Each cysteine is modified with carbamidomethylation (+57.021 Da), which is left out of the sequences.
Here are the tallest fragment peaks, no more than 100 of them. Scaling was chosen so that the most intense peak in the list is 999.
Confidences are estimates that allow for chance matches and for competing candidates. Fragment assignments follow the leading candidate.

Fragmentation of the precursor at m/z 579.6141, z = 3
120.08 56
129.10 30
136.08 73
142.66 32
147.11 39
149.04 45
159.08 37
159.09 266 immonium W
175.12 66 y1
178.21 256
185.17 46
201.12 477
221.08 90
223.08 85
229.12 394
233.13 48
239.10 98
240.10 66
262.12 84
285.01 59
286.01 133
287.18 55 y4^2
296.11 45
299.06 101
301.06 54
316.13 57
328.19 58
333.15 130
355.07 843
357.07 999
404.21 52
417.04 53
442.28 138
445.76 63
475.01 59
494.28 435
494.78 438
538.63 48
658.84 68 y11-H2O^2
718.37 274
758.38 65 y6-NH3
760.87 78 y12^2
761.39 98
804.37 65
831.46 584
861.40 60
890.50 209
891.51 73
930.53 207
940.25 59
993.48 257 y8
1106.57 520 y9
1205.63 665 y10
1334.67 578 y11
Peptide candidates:
#1 ESWEVLSMSDELRR, probability 99%
Error: +0.3 ppm | Matched intensity: 26% | Backbone bonds with an ion: 7 of 13 | Observed mass: 1735.820 Da | Order not shown by the fragments: E1-S2, S7-D10, E11-R13

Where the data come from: The study's record names Spodoptera frugiperda and Trichoplusia ni. The sample: strain: High Five; material: cells; extract: tryptic peptides, high pH reversed-phase prefractionated; method: MaxQuant Andromeda peak list, HCD FTMS. Proteolysis was carried out with trypsin. The software merged each recognised isotope cluster into one peak at charge 1.